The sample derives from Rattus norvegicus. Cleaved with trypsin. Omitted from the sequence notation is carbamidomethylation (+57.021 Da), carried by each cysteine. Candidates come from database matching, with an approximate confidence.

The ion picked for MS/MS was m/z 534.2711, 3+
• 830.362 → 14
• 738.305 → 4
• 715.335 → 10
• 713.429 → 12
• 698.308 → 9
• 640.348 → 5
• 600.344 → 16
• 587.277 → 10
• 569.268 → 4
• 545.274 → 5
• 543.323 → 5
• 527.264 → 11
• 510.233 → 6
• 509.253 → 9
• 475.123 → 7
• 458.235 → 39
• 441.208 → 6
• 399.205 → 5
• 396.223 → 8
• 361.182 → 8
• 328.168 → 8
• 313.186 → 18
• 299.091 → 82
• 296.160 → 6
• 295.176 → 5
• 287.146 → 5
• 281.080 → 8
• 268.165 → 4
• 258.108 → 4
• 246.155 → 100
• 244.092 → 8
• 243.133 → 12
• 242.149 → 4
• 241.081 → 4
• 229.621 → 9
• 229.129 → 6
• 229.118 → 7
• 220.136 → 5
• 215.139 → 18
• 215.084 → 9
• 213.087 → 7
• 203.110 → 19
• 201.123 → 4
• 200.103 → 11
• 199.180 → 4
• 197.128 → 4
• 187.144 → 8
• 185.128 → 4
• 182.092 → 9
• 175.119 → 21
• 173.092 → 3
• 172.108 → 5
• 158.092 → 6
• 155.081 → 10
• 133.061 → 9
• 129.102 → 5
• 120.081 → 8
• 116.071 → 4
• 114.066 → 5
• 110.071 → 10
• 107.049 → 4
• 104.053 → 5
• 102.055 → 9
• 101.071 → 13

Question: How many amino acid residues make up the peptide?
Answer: 14 amino acid residues.

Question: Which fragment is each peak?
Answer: 175.119 is y_1+, 246.155 is y_2+, 361.182 is y_3+, 458.235 is y_4+, 229.621 is y_4++, 587.277 is y_5+, 715.335 is y_6+, 830.362 is y_7+, 200.103 is b_2+, 313.186 is b_3+, 545.274 is b_5+, 158.092 is y_1-NH3+, 229.129 is y_2-NH3+, 441.208 is y_4-NH3+, 569.268 is y_5-H2O+, 698.308 is y_6-NH3+, 182.092 is b_2-H2O+, 295.176 is b_3-H2O+, 296.160 is b_3-NH3+, 527.264 is b_5-H2O+, 640.348 is b_6-H2O+, 101.071 is a_1+, 172.108 is a_2+, 185.128 is internal-AI, 187.144 is internal-TI-CO, 197.128 is internal-TI-H2O, 201.123 is internal-LD-CO, 213.087 is internal-PD, 215.139 is internal-TI, 229.118 is internal-LD, 244.092 is internal-DQ, 258.108 is internal-QE, 102.055 is imm(E), 104.053 is imm(M)

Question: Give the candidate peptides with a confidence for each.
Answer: QAIMTILDQEPDAR
Assignment confidence: secure, 99%

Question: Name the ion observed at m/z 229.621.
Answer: m/z: 229.621 | Ion: y_4++ | Description: the last 4 residues (PDAR), charge 2+

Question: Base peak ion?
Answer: The peak at m/z 246.155 comes from y_2+, that is, the last 2 residues (AR), charge 1+.

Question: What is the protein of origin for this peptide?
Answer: Meprin A subunit alpha (Mep1a, Q64230), residues 508 to 521.

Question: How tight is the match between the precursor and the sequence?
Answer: Compared with the calculated m/z (534.2715), the error amounts to -0.7 ppm.